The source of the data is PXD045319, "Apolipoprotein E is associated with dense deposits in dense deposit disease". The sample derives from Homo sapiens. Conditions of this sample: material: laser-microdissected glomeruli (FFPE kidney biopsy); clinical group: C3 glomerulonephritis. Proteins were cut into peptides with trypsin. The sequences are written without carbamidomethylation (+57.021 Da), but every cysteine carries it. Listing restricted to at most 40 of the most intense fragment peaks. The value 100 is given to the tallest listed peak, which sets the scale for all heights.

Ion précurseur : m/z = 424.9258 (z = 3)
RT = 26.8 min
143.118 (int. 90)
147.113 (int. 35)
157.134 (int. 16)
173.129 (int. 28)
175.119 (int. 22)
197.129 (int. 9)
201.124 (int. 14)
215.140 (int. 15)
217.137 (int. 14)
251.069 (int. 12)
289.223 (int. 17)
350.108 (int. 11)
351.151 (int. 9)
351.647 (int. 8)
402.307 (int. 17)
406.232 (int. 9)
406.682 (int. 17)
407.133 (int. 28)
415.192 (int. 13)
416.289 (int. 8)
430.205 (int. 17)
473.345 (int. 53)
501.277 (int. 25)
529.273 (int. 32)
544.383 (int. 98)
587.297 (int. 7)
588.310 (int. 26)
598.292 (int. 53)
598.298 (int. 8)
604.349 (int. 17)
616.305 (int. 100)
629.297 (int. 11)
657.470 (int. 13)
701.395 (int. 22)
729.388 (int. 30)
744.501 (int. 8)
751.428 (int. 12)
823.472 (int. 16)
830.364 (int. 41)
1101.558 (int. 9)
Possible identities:
1) ERSGVSLAALK[+14.0157]K - 0.75
2) ERSGVSLAALKK[+14.0157] - 0.15
Peak labels, taking the likeliest candidate: 147.113 is y1+ +K; 289.223 is y2+ +K[+14.0157]; 402.307 is y3+ +L; 473.345 is y4+ +A; 544.383 is y5+ +A; 657.470 is y6+ +L; 744.501 is y7+ +S; 430.205 is b4+; 529.273 is b5+ +V; 616.305 is b6+ +S; 729.388 is b7+ +L; 598.292 is b6-H2O+; 501.277 is a5+; 588.310 is a6+; 701.395 is a7+; 173.129 is internal-SL-CO; 201.124 is internal-SL